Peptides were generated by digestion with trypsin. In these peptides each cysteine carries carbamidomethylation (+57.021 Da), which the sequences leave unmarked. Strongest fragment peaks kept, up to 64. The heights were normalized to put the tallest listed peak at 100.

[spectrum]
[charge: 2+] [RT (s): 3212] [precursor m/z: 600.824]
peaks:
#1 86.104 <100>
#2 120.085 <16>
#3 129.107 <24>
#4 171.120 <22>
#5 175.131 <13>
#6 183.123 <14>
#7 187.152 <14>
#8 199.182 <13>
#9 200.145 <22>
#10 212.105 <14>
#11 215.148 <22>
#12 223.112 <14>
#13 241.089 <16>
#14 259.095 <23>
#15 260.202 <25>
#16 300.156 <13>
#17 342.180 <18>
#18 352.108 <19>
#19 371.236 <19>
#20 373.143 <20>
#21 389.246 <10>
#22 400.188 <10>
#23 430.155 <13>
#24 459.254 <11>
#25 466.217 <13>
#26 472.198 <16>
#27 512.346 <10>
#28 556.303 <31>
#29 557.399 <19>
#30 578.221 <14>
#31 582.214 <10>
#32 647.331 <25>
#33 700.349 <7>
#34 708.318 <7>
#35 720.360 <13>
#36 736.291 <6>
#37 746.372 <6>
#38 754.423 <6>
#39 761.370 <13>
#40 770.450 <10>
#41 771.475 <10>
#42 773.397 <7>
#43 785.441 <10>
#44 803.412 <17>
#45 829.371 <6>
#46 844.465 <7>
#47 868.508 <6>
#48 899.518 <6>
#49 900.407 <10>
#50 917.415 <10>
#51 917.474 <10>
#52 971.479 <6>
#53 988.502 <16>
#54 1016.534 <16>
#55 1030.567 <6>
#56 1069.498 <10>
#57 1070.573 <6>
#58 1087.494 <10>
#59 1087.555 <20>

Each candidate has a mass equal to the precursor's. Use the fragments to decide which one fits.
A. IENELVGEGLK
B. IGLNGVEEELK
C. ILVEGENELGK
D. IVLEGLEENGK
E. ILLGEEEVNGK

Option: B; peptide: IGLNGVEEELK. Ion types: b and y; matched: 3 for A, 8 for B, 2 for C, 4 for D and 1 for E.

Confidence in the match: confident, 99%
Ion assignments:
ion	m/z
y2+	260.202
y3+	389.246
y5+	647.331
y6+	746.372
y7+	803.412
y8+	917.474
y8++	459.254
y9+	1030.567
y10+	1087.555
b2+	171.120
y1-H2O+	129.107
y3-H2O+	371.236
y7-H2O+	785.441
y8-NH3+	900.407
y10-NH3+	1070.573